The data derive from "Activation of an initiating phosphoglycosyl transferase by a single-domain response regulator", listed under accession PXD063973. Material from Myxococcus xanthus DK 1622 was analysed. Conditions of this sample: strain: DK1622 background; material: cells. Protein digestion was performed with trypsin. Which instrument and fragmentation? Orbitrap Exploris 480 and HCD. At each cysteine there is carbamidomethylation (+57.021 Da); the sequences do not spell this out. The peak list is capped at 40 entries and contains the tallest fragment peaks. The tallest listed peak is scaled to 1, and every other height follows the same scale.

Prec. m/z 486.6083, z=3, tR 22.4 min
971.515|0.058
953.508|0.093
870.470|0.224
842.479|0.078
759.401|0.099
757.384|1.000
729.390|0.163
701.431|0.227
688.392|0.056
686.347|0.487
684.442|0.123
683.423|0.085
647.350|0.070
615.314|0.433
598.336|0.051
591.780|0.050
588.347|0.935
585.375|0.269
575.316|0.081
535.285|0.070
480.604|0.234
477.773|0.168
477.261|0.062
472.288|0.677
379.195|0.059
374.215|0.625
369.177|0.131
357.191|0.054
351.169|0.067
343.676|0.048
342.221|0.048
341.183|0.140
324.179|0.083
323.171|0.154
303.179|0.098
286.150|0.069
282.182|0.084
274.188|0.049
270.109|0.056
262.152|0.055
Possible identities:
- TRELDAALTLAQR, probability 0.99
Mods: none
Molecular formula: C61H108N20O21
Theoretical neutral mass: 1456.7998 Da
Intensity explained: 66%
Backbone bonds with an ion: 7 of 12
Observed mass: 1456.803 Da
Residues whose order the peaks leave open: T1-D5, Q12-R13
Interpreted peaks: y2-NH3 (286.150); y2 (303.179); b6++ (343.676); y3-NH3 (357.191); y3 (374.215); b7++ (379.195); b9-H2O++ (477.261); precursor-H2O+++ (480.604); y5 (588.347); b5 (615.314); y6-H2O (683.423); b6 (686.347); y6 (701.431); a7 (729.390); b7 (757.384); a8 (842.479); b8 (870.470); b9-H2O (953.508); b9 (971.515)